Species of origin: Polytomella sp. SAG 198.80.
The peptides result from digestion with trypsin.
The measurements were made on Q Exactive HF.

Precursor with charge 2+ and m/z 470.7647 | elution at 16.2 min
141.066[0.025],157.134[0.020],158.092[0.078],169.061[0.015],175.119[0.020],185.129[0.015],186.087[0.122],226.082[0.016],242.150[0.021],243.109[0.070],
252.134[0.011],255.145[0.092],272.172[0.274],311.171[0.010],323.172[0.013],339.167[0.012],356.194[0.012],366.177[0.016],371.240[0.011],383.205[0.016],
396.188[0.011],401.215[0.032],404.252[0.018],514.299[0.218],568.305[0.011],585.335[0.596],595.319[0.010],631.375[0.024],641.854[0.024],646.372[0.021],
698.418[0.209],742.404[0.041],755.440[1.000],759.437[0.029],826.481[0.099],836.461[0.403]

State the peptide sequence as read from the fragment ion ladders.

Converting the precursor at m/z 470.7647 (2+) to neutral mass gives 939.515 Da.

y series read C-terminus first; origin at water plus a proton (19.018):
y1 175.119: +156.101 = R
y2 272.172: +97.053 = P
y3 401.215: +129.043 = E
y4 514.299: +113.084 = L/I
y5 585.335: +71.036 = A
y6 698.418: +113.083 = L/I
y7 755.440: +57.022 = G
y8 826.481: +71.041 = A
Remainder from the last y ion to MH+: 114.04 = N

From a start of one proton (1.007), the b ions read from the N-terminal end:
b2 186.087: +185.080 = possibly A + N, or G + Q
b3 243.109: +57.022 = G
b4 356.194: +113.085 = L/I

The matched peptide is NAGLALEPR, calculated mass 939.514 Da. The ladders do not distinguish L from I.

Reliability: 99%
What each peak is:
755.440,y7
585.335,y5
272.172,y2
514.299,y4
698.418,y6
186.087,b2
826.481,y8
255.145,y2-NH3
158.092,a2
243.109,b3
401.215,y3
242.150,internal AGL
157.134,internal LA-CO
175.119,y1
226.082,b3-NH3
383.205,y3-H2O
169.061,b2-NH3
185.129,internal LA
339.167,b4-NH3
356.194,b4
568.305,y5-NH3